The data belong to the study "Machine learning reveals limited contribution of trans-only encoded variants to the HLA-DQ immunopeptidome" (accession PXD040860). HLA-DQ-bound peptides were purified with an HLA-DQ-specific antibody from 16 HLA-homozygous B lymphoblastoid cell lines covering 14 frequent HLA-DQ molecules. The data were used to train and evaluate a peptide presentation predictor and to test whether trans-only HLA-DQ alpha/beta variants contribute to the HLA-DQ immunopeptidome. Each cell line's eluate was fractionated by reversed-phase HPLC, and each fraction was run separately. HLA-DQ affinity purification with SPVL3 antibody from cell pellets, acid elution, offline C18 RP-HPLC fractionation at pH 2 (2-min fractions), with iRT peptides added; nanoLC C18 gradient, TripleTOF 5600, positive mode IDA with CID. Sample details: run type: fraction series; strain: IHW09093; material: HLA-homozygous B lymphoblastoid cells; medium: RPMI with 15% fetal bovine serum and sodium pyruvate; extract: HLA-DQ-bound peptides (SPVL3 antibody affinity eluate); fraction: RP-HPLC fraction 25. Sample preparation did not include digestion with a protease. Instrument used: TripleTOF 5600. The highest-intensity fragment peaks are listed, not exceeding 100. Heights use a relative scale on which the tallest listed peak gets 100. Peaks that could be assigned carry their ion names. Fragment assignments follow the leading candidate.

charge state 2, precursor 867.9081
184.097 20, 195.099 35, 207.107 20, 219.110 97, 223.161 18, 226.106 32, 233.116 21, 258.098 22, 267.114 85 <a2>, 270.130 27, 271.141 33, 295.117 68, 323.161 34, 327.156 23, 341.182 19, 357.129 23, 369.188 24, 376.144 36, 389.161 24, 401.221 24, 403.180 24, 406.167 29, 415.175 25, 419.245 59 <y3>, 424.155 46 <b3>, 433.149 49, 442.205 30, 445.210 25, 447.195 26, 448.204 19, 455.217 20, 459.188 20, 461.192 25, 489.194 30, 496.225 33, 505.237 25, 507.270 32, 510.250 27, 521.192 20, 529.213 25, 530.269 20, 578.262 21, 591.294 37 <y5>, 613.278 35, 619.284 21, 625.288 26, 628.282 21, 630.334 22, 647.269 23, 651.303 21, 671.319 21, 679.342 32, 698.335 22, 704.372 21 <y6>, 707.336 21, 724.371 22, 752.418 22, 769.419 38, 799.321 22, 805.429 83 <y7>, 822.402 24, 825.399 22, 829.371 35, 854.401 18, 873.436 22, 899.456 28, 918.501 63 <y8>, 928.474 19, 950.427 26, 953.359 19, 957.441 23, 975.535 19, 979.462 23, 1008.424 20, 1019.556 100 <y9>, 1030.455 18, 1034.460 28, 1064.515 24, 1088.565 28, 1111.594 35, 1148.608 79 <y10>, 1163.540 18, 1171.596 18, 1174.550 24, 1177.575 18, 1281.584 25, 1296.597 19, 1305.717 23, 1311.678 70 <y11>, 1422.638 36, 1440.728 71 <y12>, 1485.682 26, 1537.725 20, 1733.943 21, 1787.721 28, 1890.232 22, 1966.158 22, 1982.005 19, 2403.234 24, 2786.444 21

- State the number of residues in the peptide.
  The peptide has 14 residues.

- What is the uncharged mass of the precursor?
  In daltons, 1733.802, from (m/z − 1.00728) × 2.

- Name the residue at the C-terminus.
  That is arginine (R).

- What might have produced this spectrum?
  YMEYETLTLGDMIR
Probability: 0.99
Runners-up: none

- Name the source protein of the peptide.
  Dipeptidyl peptidase 1 (CTSC, P53634), residues 190 to 203.